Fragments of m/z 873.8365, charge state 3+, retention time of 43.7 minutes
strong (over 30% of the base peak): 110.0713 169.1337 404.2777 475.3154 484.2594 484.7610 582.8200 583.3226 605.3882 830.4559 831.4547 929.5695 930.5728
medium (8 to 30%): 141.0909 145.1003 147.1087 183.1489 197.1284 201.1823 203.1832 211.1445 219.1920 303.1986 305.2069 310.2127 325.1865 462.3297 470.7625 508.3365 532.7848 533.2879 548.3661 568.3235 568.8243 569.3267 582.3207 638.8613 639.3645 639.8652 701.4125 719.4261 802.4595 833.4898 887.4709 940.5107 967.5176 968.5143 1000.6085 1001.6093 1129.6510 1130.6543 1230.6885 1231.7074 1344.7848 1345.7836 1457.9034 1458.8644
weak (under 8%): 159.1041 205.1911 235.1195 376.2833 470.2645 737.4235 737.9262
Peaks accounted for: -
Proposed peptide: unassigned
Observed mass: 2618.488 Da

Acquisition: Source organism: Capra hircus. Experimental condition: strain: Anhui white goat; material: ovary; itraq mix: prepubertal and pubertal ovaries. Digestion: trypsin. Note that the instrument was Q Exactive HF.